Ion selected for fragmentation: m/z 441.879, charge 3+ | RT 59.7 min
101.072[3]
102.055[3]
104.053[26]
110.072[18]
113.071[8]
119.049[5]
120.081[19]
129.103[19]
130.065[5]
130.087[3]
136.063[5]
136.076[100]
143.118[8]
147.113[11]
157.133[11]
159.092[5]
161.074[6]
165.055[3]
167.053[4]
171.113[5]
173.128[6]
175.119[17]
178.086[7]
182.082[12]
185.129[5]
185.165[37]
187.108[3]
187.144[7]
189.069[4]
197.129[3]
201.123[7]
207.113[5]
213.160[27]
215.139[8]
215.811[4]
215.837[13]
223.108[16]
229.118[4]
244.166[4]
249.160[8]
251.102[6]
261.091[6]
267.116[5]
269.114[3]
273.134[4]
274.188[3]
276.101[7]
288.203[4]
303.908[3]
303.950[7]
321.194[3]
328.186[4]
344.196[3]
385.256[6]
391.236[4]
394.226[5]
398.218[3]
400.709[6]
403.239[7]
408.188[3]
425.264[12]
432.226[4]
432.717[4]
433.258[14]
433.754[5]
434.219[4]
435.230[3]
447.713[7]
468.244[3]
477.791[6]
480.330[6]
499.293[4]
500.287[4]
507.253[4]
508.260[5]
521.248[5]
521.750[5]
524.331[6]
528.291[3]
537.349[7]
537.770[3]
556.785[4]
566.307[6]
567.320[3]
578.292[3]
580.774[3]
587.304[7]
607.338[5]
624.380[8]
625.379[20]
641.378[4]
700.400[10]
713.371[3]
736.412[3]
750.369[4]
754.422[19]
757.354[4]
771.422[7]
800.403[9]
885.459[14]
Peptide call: YSGMMETVHIR
Confidence: firm
PTMs: none
Theoretical neutral mass: 1322.6111 Da
Protein's organism: Mus musculus
Observed mass: 1322.615 Da
Labelled peaks:
y(1) +R: 175.119
y(2) +I: 288.203
y(3) +H: 425.264
y(4) +V: 524.331
y(5) +T: 625.379
y(6) +E: 754.422
y(7) +M: 885.459
b(2) +YS: 251.102
y(6)-H2O: 736.412
a(2): 223.108
int SGM: 276.101
immonium E: 102.055
immonium M: 104.053
immonium H: 110.072
immonium Y: 136.076

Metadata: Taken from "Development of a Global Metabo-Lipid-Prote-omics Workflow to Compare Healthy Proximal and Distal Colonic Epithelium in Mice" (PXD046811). In terms of species, the sample is from Mus musculus. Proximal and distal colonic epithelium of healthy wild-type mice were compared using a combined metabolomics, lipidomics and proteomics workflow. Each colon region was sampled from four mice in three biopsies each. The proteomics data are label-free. Sample conditions: genotype: wild type; health: healthy. The digestion used trypsin. MS2 spectra: HCD, acquired on Q Exactive HF-X.